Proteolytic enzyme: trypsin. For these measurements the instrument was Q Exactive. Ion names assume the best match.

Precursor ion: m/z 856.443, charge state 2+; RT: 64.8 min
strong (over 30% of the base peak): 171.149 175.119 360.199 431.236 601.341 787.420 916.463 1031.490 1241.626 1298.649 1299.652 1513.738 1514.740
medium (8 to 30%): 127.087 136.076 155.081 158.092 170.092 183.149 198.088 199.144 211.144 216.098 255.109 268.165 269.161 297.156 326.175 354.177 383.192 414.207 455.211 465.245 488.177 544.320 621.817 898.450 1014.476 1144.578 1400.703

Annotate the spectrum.
ion	m/z
internal GP-CO	127.087
internal GP	155.081
y(1)-NH3	158.092
a(2)	171.149
y(1)	175.119
internal PL-CO	183.149
internal GGT-H2O	198.088
b(2)	199.144
internal PL	211.144
internal GGT	216.098
internal GPL	268.165
y(3)	360.199
internal GPLD	383.192
y(4)-NH3	414.207
y(4)	431.236
internal PLDE	455.211
internal DEWG	488.177
y(5)	544.320
y(6)	601.341
y(7)	787.420
y(8)-H2O	898.450
y(8)	916.463
y(9)	1031.490
y(10)	1144.578
y(11)	1241.626
y(12)	1298.649
y(12) iso1	1299.652
y(15)	1513.738
y(15) iso1	1514.740

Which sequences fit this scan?
VVGGTGPLDEWGIAGQR
Reliability: 99%

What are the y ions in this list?
y1, y3, y4, y5, y6, y7, y8, y9, y10, y11, y12 and y15.

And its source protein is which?
Phycoerythrin Alpha subunit (cpeA, A0A0E3W010), residues 98 to 114 (other genes whose proteins hold it: 1).